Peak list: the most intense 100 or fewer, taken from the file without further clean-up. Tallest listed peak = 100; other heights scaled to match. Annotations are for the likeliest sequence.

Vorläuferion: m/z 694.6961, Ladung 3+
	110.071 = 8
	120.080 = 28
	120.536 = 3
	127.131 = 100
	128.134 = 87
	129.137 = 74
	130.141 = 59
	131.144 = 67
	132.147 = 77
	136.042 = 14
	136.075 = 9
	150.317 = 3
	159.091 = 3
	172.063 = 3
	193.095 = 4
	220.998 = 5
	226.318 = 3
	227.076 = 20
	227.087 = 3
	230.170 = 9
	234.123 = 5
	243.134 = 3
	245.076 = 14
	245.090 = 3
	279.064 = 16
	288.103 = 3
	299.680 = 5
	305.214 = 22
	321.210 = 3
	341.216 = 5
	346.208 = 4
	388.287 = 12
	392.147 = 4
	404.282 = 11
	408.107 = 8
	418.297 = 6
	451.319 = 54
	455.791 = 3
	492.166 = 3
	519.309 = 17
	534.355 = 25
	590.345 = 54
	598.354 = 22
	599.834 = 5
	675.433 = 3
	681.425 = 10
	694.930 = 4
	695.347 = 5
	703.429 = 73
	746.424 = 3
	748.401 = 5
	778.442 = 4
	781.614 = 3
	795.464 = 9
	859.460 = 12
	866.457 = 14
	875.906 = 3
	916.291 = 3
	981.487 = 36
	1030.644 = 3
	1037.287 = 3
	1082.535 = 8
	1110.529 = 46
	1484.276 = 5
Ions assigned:
451.319,y_1+
598.354,y_2+
299.680,y_2++
859.460,y_4+
404.282,b_1+
519.309,b_2+
590.345,b_3+
703.429,b_4+
866.457,b_5+
981.487,b_6+
1110.529,b_7+
534.355,y_2-CH4SO+
681.425,y_3-CH4SO+
795.464,y_4-CH4SO+
675.433,a_4+
1082.535,a_7+
243.134,internal EI
245.076,internal DE
279.064,internal M(diox)D
392.147,internal LM(diox)D
408.107,internal M(diox)DE
120.080,F immonium
305.214,intact tag
127.131,reporter ion
128.134,reporter ion
129.137,reporter ion
130.141,reporter ion
131.144,reporter ion
132.147,reporter ion
Assignment: (tmtpro)-VDALM(diox)DEINFM(ox)K(tmtpro), probability 90%
PTMs: a TMTpro tag on the N-terminus, dioxidation on M5, oxidation on M11 and a TMTpro tag on K12
Molecular formula: C78[13C]14H150N16[15N]4O29S2
Calculated monoisotopic mass: 2081.0670 Da
Backbone bonds with an ion: 10 of 11
Precursor neutral mass: 2081.066 Da

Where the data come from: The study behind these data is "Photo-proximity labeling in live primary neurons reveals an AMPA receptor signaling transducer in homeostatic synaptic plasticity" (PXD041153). The sample originates from Rattus norvegicus. Recorded for this sample: material: primary neurons. Proteolytic enzyme: trypsin. Measured on Orbitrap Exploris 480. Where isotope peaks gave a fragment's charge, it was converted to its singly charged m/z.